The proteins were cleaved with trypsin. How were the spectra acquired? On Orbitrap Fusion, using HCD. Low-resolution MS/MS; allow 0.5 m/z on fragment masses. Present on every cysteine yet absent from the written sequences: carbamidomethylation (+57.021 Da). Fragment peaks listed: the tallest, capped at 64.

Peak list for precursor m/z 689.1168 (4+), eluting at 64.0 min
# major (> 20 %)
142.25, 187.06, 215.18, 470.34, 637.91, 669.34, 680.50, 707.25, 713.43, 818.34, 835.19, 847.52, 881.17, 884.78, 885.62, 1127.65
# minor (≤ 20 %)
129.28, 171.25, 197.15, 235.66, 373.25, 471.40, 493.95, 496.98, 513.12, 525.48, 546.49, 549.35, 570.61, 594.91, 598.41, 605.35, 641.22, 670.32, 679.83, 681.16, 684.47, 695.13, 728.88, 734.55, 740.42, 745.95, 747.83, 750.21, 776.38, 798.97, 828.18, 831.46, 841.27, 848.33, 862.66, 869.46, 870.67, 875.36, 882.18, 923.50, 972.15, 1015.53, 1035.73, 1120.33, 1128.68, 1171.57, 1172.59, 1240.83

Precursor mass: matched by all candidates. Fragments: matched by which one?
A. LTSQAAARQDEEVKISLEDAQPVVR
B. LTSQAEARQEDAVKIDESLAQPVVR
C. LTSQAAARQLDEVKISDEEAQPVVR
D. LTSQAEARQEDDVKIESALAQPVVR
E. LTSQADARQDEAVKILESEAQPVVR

Answer: E
Matched ions (b and y): 13 for A, 13 for B, 12 for C, 13 for D and 19 for E.

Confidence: secure
Fragment assignments: 847.52 y23(3+), 470.34 y4, 187.06 a2, 215.18 b2, 881.17 y24(3+), 885.62 y8, 637.91 y17(3+), 818.34 y22(3+), 669.34 y6 or b7-H2O, 1127.65 y10, 1240.83 y11 or b23(2+), 870.67 b16(2+), 598.41 y5, 471.40 y4 13C, 1128.68 y10 13C, 197.15 b2-H2O, 235.66 y4(2+), 734.55 y13(2+), 373.25 y3